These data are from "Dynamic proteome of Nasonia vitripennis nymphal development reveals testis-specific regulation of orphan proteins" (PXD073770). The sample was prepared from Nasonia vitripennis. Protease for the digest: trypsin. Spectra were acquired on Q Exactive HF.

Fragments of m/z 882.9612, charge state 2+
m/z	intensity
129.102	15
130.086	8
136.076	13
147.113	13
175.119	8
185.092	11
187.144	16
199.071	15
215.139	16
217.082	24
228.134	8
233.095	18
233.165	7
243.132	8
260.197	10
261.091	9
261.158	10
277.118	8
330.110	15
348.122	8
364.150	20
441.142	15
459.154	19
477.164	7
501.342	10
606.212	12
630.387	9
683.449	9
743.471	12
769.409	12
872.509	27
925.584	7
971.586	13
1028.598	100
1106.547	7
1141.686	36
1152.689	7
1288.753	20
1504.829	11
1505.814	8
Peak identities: y1 +K = 147.113; y2 +L = 260.197; y4 +QI = 501.342; y5 +E = 630.387; y6 +L = 743.471; y7 +E = 872.509; y8 +V = 971.586; y9 +G = 1028.598; y10 +I = 1141.686; y11 +F = 1288.753; y13 +SE = 1504.829; b2 +EM = 261.091; b3 +S = 348.122; b4 +E = 477.164; y1-H2O = 129.102; y1-NH3 = 130.086; b3-H2O = 330.110; b4-H2O = 459.154; a2 = 233.095; internal-SE-H2O = 199.071; internal-SE = 217.082; internal-FI-CO = 233.165; internal-FI = 261.158; internal-EF = 277.118; internal-SEF = 364.150
Peptide call: EMSEFIGVELEQILK (prob. 99%)
Share of listed intensity explained: 74%
From protein: Retinoid-inducible serine carboxypeptidase (A0A7M7Q0L0)
Protein positions: 149-163
Species: Nasonia vitripennis
Neutral mass: 1763.908 Da
Residues whose order the peaks leave open: E1-M2, Q12-I13